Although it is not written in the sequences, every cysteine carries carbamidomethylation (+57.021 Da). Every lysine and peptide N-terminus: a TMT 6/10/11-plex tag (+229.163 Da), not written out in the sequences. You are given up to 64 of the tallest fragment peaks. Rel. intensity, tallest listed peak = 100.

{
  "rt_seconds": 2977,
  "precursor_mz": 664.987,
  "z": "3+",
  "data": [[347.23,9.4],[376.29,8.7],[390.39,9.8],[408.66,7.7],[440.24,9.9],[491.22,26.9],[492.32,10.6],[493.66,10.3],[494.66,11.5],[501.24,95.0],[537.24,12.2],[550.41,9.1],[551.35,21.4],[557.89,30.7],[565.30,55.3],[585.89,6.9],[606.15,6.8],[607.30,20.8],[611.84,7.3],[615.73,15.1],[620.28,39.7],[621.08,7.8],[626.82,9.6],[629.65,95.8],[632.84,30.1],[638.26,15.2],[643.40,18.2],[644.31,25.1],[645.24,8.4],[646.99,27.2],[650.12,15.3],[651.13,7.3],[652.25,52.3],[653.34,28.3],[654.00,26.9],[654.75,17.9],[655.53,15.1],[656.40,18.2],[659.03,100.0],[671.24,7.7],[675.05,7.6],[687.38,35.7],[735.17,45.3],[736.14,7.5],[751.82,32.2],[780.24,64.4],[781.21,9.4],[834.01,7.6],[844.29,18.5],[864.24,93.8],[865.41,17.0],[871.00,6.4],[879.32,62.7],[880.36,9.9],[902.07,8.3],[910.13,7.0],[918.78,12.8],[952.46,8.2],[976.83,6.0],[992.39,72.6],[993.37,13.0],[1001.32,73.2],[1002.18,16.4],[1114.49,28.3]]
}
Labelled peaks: 491.22 y4+, 620.28 y5+ +E, 735.17 y6+ +D, 864.24 y7+ +E, 1001.32 y8+ +H, 501.24 y8++, 1114.49 y9+ +L, 557.89 y9++, 607.30 y10++ +V, 671.24 y11++ +Q, 537.24 b3+ +SGY, 652.25 b4+ +D, 780.24 b5+ +Q, 879.32 b6+ +V, 992.39 b7+ +L, 565.30 b8++ +H, 629.65 b9++ +E, 687.38 b10++ +D, 751.82 b11++ +E, 910.13 b14++ +TTN, 659.03 parent-H2O+++, 492.32 y4+ isotope, 621.08 y5+ isotope, 653.34 b4+ isotope, 736.14 y6+ isotope, 781.21 b5+ isotope, 865.41 y7+ isotope, 880.36 b6+ isotope, 993.37 b7+ isotope, 1002.18 y8+ isotope
Likeliest peptide: SGYDQVLHEDETTNR (0.99)
Mods: only the fixed ones | Intensity explained: 73% | From protein: Guanine nucleotide-binding protein G(o) subunit alpha (Gnao1, P18872) | Location: 229-243 | Observed mass: 1991.939 Da | Termini: one end was not made by the enzyme

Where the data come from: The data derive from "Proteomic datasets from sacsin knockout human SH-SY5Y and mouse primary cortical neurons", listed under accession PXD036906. The biological source of the sample is Mus musculus. Digestion enzyme: trypsin. Fragmentation = CID. Expect fragment mass errors of up to 0.5 m/z.